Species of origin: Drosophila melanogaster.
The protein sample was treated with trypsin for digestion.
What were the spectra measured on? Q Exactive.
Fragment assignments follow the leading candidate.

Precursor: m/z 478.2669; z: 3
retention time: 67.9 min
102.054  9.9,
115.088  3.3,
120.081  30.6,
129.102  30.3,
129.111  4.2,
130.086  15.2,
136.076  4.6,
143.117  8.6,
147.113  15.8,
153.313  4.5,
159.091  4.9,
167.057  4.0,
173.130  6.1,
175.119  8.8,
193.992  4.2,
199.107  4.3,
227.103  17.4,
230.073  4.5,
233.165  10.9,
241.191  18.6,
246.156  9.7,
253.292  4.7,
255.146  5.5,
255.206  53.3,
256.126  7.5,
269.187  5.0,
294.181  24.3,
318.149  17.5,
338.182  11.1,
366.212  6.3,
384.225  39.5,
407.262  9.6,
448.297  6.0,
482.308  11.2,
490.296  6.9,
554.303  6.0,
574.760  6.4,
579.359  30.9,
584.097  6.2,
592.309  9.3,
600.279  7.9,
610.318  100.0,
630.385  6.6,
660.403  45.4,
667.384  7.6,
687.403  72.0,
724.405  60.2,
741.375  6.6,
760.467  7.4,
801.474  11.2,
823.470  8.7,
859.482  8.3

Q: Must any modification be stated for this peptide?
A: Yes. To be listed: oxidation on M10.

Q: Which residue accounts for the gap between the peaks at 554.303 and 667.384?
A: The gap equals 113.081 and corresponds to leucine or isoleucine (L/I), which has a residue mass of 113.084.

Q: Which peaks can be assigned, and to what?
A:
610.318  b6
724.405  y6
660.403  y6-CH4SO
384.225  b4
120.081  Imm-F
129.102  y1-H2O
294.181  y2
318.149  internal GLM(ox)
227.103  internal PE
147.113  y1
130.086  y1-NH3
102.054  Imm-E
407.262  y3
592.309  b6-H2O
823.470  y7
667.384  y5
366.212  b4-H2O
554.303  y4
199.107  internal TP

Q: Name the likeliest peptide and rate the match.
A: KPGTPEVGLM(ox)IFK
Est. probability: 0.99

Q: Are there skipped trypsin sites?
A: None were missed.